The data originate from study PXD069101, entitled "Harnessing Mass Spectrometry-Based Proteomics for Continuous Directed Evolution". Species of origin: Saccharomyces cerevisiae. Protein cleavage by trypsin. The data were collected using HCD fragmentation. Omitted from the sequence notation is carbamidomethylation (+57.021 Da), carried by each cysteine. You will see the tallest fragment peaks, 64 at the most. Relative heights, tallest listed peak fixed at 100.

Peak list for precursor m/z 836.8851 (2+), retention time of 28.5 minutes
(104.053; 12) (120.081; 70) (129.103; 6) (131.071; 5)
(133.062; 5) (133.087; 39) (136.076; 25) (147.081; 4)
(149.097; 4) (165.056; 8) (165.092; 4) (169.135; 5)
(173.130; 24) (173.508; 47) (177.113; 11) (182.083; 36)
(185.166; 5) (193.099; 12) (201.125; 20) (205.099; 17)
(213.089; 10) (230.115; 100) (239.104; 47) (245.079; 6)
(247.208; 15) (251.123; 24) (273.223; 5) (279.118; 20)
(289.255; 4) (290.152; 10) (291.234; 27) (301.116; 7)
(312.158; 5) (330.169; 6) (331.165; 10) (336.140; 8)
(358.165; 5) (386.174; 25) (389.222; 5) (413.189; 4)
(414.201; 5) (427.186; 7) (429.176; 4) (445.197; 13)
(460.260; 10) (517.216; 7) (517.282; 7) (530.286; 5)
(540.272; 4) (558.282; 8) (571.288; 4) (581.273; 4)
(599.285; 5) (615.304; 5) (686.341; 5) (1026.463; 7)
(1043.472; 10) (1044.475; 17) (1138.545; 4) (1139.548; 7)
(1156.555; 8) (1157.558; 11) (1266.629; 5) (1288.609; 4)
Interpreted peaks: 104.053 is immonium M; 120.081 is immonium F; 136.076 is immonium Y; 173.130 is a2; 182.083 is y1; 201.125 is b2; 239.104 is y2; 301.116 is internal GDQ; 312.158 is b3-H2O; 330.169 is b3; 336.140 is internal MFG; 358.165 is internal LED; 386.174 is y3; 414.201 is internal DQGI; 427.186 is b4-H2O; 445.197 is b4; 517.216 is y4; 530.286 is a5; 540.272 is b5-H2O; 558.282 is b5; 615.304 is b6; 686.341 is b7; 1043.472 is b11; 1138.545 is b12-H2O; 1156.555 is b12
Assignment: SLEDLGAGDQGIMFGY, probability 0.99
Modified residues: none
Formula: C73H109N17O26S
Monoisotopic mass: 1671.7450 Da
Error: +6.3 ppm
Intensity explained: 43%
From protein: S-adenosylmethionine synthase 2 (SAM2, P19358)
Location: 115-130
Organism: Saccharomyces cerevisiae